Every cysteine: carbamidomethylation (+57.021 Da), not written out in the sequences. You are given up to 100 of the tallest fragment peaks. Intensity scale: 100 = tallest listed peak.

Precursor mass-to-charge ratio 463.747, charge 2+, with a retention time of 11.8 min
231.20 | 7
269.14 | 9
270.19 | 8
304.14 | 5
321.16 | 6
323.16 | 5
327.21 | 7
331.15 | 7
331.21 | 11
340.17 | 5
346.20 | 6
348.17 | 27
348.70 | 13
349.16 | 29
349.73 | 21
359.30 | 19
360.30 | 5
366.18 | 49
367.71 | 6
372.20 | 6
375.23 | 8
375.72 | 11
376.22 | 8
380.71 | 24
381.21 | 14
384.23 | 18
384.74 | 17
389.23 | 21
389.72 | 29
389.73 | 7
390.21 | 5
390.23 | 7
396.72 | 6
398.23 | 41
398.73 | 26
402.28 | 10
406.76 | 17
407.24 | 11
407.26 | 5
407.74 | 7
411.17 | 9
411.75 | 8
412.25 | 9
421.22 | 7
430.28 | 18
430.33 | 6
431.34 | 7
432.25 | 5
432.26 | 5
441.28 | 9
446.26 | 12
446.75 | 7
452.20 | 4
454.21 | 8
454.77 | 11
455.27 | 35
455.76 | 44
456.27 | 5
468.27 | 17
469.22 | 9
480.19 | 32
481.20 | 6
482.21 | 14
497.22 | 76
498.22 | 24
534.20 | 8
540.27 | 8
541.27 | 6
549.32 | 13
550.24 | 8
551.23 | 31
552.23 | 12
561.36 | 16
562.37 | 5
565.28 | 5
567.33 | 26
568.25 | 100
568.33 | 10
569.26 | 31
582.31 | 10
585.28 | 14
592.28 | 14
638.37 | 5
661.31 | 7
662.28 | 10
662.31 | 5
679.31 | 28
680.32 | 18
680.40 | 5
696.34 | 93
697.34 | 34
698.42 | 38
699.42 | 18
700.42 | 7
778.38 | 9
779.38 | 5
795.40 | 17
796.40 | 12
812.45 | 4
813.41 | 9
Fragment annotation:
ion	m/z
y2 +VL	231.20
y3 +K	359.30
y4 +A	430.28
y5 +M	561.36
y6 +H	698.42
y6++	349.73
y7 +N	812.45
y7++	406.76
b3 +NNH	366.18
b4 +M	497.22
b5 +A	568.25
b6 +K	696.34
b7 +V	795.40
b7++	398.23
b3-H2O	348.17
b3-NH3	349.16
b4-NH3	480.19
b5-NH3	551.23
b6-NH3	679.31
b7-NH3	778.38
parent-H2O++	454.77
y3 M+1	360.30
b4-NH3 M+1	481.20
b4 M+1	498.22
b5-NH3 M+1	552.23
y5 M+1	562.37
b6 M+1	697.34
y6 M+1	699.42
b7-NH3 M+1	779.38
Best candidate: NNHMAKVL
Est. probability: 0.99
Other candidates: none found
Calculated monoisotopic mass: 925.4804 Da
Matched intensity: 50%
Bond coverage: 7 of 7
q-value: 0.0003
Neutral mass: 925.479 Da

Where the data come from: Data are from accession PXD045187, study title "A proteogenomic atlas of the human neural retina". In terms of species, the sample is from Homo sapiens. The sample: material: neural retina; clinical group: healthy (no visual impairment). Protein cleavage by chymotrypsin. Acquisition was done on timsTOF Pro 2. The fragment scans are low resolution (about ±0.5 m/z).